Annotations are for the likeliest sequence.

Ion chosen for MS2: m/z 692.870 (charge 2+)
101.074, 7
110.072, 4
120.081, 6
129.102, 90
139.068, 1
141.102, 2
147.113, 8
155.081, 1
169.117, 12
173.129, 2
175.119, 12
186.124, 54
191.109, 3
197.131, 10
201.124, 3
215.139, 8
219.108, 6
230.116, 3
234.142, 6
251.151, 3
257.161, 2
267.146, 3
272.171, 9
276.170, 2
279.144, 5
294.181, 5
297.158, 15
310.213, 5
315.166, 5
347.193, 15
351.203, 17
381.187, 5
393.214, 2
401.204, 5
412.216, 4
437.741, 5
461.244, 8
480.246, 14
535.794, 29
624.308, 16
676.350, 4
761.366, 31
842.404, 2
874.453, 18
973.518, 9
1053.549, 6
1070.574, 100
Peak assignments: y1+ +R = 175.12; y2+ +T = 276.17; y4+ +AN = 461.24; y5+ +Y = 624.31; y6+ +H = 761.37; y6++ = 381.19; y7+ +L = 874.45; y8+ +V = 973.52; y9+ +P = 1070.57; y9++ = 535.79; b3+ +[Acetyl]-SGK = 315.17; b4+ +P = 412.22; y9-NH3+ = 1053.55; b3-H2O+ = 297.16; GK internal = 186.12; LH internal = 251.15; PVL internal = 310.21; imm. H = 110.07
Sequence: [Acetyl]-SGKPVLHYANTR, 0.98
Mods: acetylation on the N-terminus
Chemical formula: C61H97N19O18
Share of listed intensity explained: 56%
Backbone bonds with an ion: 8 of 11
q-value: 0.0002
Neutral mass: 1383.725 Da
Residues the ladder does not order: S1-K3, A9-N10

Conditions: This one is from Gallus gallus. The sample: strain: specific-pathogen-free White Leghorn; material: spleen; time: 4 days post-infection. Protease for the digest: trypsin. Instrument = Q Exactive.